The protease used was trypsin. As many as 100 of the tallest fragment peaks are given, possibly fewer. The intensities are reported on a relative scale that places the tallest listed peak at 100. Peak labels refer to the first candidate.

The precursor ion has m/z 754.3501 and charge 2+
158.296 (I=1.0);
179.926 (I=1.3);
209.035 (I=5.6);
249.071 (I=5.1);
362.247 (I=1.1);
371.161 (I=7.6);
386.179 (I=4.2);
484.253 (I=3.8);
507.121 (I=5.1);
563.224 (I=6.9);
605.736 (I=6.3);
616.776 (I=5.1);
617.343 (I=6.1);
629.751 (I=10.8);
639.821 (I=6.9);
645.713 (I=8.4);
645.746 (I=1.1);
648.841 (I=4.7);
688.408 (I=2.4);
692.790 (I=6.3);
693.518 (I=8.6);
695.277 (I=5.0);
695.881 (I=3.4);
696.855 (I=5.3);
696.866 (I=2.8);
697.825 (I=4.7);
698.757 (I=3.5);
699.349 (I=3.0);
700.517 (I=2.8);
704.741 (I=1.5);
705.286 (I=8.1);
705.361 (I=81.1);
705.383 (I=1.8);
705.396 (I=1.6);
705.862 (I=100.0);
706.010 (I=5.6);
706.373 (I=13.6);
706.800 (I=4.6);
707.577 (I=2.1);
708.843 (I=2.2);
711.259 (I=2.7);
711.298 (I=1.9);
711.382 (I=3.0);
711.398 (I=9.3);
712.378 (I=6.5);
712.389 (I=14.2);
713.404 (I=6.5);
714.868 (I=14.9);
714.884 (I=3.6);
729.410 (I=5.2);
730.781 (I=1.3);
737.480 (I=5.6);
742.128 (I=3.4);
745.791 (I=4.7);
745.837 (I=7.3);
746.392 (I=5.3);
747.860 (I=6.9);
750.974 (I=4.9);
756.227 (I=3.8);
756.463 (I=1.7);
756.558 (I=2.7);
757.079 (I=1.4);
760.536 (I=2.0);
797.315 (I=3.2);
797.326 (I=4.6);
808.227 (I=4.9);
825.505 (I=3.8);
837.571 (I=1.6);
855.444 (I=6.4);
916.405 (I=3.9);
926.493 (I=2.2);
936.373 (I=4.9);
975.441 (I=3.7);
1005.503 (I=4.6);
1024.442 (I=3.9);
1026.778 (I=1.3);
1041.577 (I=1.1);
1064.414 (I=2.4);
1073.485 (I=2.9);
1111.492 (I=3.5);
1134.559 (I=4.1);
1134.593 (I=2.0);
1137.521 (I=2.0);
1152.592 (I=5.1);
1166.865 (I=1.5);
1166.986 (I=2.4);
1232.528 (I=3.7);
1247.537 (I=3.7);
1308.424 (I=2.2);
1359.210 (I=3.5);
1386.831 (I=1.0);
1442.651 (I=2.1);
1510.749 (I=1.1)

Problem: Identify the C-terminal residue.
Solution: Lysine, i.e. K.

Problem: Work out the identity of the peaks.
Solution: 797.315 y6 | 1024.442 y8 +AR | 1137.521 y9 +I | 371.161 b3 +NQQ | 484.253 b4 +I | 711.382 b6 +AR | 975.441 b8 +PS(ph) | 1232.528 b10 +QE | 616.776 b10^2 | 855.444 y7-98 | 936.373 y7-17 | 1005.503 b9-98 | 1134.559 b10-98 | 705.361 p-98^2 | 745.837 p-17^2 | 705.862 p-98^2 iso1

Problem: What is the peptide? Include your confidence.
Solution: NQQIARPS(ph)QEEK, probability 0.99

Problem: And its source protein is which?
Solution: Nuclear receptor corepressor 1 (NCOR1, O75376), residues 502 to 513.

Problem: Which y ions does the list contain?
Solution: y6, y8 and y9.

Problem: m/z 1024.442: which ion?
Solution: What appears at m/z 1024.442 is y8, namely the last 8 residues (ARPSQEEK), charge 1+.